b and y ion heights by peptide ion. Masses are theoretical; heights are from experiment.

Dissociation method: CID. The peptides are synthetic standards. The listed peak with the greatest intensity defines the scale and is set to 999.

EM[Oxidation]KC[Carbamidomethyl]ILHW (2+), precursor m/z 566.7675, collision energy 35
205.0972: 285 "y1"
342.1561: 428 "y2"
455.2401: 999 "y3"
464.7226: 856 "b7^2"
502.2462: 428 "y7^2"
728.3549: 143 "y5"
856.4498: 143 "y6"
928.4379: 143 "b7"

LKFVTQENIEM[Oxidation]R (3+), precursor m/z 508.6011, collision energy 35
175.1190: 20 "y1"
195.1310: 10 "b3^2"
226.1021: 30 "y3^2"
242.1863: 180 "b2"
282.6441: 60 "y4^2"
322.1544: 160 "y2"
339.6656: 80 "y5^2"
359.2183: 70 "b6^2"
389.2547: 20 "b3"
404.1869: 110 "y6^2"
423.7396: 150 "b7^2"
451.1969: 999 "y3"
468.2162: 120 "y7^2"
480.7611: 260 "b8^2"
488.3231: 420 "b4"
518.7401: 490 "y8^2"
537.3031: 210 "b9^2"
564.2810: 270 "y4"
568.2742: 40 "y9^2"
589.3708: 100 "b5"
601.8244: 60 "b10^2"
641.8085: 689 "y10^2"
675.3421: 40 "b11^2"
678.3239: 250 "y5"
705.8559: 80 "y11^2"
717.4294: 80 "b6"
807.3665: 170 "y6"
846.4720: 70 "b7"
960.5149: 80 "b8"
1073.5990: 10 "b9"

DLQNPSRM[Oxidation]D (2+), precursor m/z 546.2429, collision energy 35
229.1183: 147 "b2"
262.6103: 33 "y4^2"
281.0802: 360 "y2"
311.1367: 49 "y5^2"
357.1768: 262 "b3"
406.2065: 49 "b7^2"
432.1874: 557 "y7^2"
437.1813: 131 "y3"
471.2198: 737 "b4"
479.7242: 475 "b8^2"
488.7295: 262 "y8^2"
524.2133: 508 "y4"
621.2661: 999 "y5"
655.3046: 49 "b6"
735.3090: 770 "y6"
811.4057: 459 "b7"
863.3676: 344 "y7"

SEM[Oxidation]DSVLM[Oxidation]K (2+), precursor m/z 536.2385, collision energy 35
217.0819: 290 "b2"
294.1482: 260 "y2"
364.1173: 240 "b3"
407.2323: 360 "y3"
428.2012: 999 "y7^2"
479.1442: 210 "b4"
492.7225: 100 "y8^2"
506.3007: 210 "y4"
566.1763: 60 "b5"
593.3327: 290 "y5"
665.2447: 90 "b6"
708.3597: 549 "y6"
778.3287: 100 "b7"
855.3951: 869 "y7"
925.3641: 140 "b8"